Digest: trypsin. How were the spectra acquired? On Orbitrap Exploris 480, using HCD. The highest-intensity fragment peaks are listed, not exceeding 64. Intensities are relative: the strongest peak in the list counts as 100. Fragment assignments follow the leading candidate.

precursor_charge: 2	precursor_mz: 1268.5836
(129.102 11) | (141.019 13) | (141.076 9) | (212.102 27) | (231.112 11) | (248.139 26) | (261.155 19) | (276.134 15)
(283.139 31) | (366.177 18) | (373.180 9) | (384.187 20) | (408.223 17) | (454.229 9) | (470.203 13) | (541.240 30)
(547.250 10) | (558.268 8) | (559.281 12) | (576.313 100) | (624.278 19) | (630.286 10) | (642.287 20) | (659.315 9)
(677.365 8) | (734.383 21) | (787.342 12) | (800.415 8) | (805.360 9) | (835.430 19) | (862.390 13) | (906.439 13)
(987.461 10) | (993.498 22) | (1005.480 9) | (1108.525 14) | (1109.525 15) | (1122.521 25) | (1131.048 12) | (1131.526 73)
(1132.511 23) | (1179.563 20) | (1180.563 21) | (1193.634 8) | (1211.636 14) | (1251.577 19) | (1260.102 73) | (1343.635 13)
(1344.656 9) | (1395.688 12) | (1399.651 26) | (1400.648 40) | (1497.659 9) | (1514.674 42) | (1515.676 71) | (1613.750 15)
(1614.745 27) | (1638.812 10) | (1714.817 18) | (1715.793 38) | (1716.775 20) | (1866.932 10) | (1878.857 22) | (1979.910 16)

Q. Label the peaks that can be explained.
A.
261.155: y2
408.223: y3
576.313: y5
677.365: y6
734.383: y7
835.430: y8
993.498: y10
1108.525: y11
1179.563: y12
1399.651: y14
1514.674: y15
1613.750: y16
276.134: b2
558.268: b5
659.315: b6
129.102: y1-H2O
559.281: y5-NH3
1497.659: y15-NH3
470.203: b4-NH3
541.240: b5-NH3
642.287: b6-NH3
248.139: a2
212.102: internal-PN
283.139: internal-PNA
384.187: internal-PNAT
547.250: internal-PNATY
1109.525: y11 isotope
1180.563: y12 isotope
1400.648: y14 isotope
1515.676: y15 isotope
1614.745: y16 isotope

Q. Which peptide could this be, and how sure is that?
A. QFPNATYTVN(deam)GYADSATGTPAFNK - 95%

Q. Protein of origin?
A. Outer membrane protein 40 (BILFYP9_04713, A0A6N2XH42, Bacteroides intestinalis), residues 323 to 346; it is shared, with other genes numbering 5.

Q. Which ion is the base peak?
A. The annotation at m/z 576.313 is y5, which stands for the last 5 residues (PAFNK), charge 1+.